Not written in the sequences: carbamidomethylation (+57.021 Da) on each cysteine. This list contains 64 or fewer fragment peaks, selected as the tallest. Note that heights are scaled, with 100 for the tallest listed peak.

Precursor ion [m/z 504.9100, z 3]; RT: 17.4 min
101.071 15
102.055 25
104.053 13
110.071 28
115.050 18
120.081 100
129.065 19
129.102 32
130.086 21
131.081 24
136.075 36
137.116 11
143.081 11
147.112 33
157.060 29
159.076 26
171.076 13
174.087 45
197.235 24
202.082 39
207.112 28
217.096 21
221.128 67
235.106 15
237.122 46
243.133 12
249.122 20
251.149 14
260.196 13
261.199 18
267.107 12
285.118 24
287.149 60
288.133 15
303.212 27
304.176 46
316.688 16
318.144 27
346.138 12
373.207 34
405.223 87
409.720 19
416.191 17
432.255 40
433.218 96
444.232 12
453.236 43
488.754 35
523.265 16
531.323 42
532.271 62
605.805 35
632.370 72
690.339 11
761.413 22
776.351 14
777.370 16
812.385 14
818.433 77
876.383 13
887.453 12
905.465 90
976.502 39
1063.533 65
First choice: NSTFSASGETVERK, probability 90%
Modifications: none
Molecular formula: C62H101N19O25
Mass error: -8.9 ppm
Cleavages seen: 12 of 13
Protein: Serine/threonine-protein kinase WNK3 (WNK3, Q9BYP7)
Protein positions: 43-56
Assignments:
147.112	y1 +K
303.212	y2 +R
432.255	y3 +E
531.323	y4 +V
632.370	y5 +T
316.688	y5++
761.413	y6 +E
818.433	y7 +G
409.720	y7++
905.465	y8 +S
453.236	y8++
976.502	y9 +A
488.754	y9++
1063.533	y10 +S
532.271	y10++
605.805	y11++ +F
202.082	b2 +NS
129.102	y1-H2O
130.086	y1-NH3
887.453	y8-H2O
444.232	y8-H2O++
523.265	y10-H2O++
285.118	b3-H2O
174.087	a2
131.081	int. SA-CO
159.076	int. SA
207.112	int. FS-CO
217.096	int. FS-H2O
221.128	int. TF-CO
235.106	int. FS
249.122	int. TF
102.055	immonium E
120.081	immonium F

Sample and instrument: This sample is of Homo sapiens origin. The peptides come from proteins digested with trypsin. The spectra were recorded with HCD fragmentation.